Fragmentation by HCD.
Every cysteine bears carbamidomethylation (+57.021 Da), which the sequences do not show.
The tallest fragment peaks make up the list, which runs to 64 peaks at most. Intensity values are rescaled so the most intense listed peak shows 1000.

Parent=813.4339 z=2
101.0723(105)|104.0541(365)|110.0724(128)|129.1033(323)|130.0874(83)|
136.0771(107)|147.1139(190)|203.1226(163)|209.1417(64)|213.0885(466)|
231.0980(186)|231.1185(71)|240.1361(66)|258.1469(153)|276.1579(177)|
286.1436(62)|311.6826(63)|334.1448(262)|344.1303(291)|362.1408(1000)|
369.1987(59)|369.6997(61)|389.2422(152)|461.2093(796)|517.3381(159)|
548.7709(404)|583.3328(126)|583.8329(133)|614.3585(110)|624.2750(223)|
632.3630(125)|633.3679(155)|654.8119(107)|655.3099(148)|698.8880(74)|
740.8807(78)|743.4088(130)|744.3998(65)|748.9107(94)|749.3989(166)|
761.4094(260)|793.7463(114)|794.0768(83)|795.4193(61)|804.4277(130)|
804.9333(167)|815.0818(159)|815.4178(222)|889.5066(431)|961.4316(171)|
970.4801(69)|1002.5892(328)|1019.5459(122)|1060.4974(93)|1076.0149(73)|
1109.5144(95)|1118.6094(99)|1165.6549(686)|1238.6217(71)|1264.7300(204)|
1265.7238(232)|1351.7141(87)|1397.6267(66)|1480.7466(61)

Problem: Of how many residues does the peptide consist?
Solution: The peptide has 13 residues.

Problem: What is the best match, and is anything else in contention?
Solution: [Acetyl]-STMVYIKEDKLEK, probability 99%

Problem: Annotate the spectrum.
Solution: 147.1139 is y_1, 276.1579 is y_2, 389.2422 is y_3, 517.3381 is y_4, 632.3630 is y_5, 761.4094 is y_6, 889.5066 is y_7, 1002.5892 is y_8, 1165.6549 is y_9, 583.3328 is y_9++, 1264.7300 is y_10, 748.9107 is y_12++, 231.0980 is b_2, 362.1408 is b_3, 461.2093 is b_4, 624.2750 is b_5, 129.1033 is y_1-H2O, 130.0874 is y_1-NH3, 258.1469 is y_2-H2O, 614.3585 is y_5-H2O, 213.0885 is b_2-H2O, 344.1303 is b_3-H2O, 334.1448 is a_3, 804.4277 is precursor-H2O++, 203.1226 is MV-CO internal, 231.1185 is MV internal, 104.0541 is immonium M, 136.0771 is immonium Y, 583.8329 is y_9++ M+1, 804.9333 is precursor-H2O++ M+1, 1265.7238 is y_10 M+1

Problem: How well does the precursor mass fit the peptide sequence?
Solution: The calculated m/z is 813.4264, so the error is +9.2 ppm.

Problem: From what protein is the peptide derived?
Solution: Kinesin light chain 1 (KLC1, Q07866), residues 6 to 18.

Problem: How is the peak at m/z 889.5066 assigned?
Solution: The ion y_7 gives the peak at m/z 889.5066; it corresponds to the last 7 residues (KEDKLEK), charge 1+.

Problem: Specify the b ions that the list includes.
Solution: b2, b3, b4 and b5.